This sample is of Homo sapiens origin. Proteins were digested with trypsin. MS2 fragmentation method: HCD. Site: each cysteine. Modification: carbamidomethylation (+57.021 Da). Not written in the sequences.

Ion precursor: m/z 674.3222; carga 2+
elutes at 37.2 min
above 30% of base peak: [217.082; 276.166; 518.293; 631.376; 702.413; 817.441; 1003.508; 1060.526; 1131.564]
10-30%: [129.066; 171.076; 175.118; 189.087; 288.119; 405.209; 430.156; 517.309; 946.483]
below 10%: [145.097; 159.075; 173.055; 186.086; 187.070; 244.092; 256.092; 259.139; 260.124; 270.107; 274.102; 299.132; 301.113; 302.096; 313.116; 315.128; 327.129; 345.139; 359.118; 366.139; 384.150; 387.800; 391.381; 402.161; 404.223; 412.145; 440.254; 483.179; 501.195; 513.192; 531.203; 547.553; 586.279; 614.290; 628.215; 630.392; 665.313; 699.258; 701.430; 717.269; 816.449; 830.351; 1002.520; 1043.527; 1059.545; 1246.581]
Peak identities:
217.082,b2
1060.526,y10
817.441,y7
518.293,y4
1131.564,y11
702.413,y6
1003.508,y9
631.376,y5
276.166,y2
946.483,y8
189.087,a2
405.209,y3
288.119,b3
129.066,int AG
175.118,y1
384.150,b5-H2O
187.070,int DA
513.192,b6-H2O
270.107,b3-H2O
244.092,int DAG
315.128,int AGGE
345.139,b4
665.313,parent-H2O(2+)
327.129,b4-H2O
402.161,b5
717.269,b8
628.215,b7-H2O
1246.581,y12
159.075,int DA-CO
699.258,b8-H2O
531.203,b6
302.096,int GED
830.351,b9
186.086,int AGG
301.113,int DAGG
359.118,int GGED
259.139,y2-NH3
260.124,a3
Ranked matches:
1. TDAGGEDAILQ[+0.9840]TR - very strong
Chemical formula: C54H90N16O24; Explained intensity: 88%; Backbone bonds with an ion: 12 of 12; Protein match: Ubiquitin-like-conjugating enzyme ATG3 (ATG3, Q9NT62); Position in protein: 186-198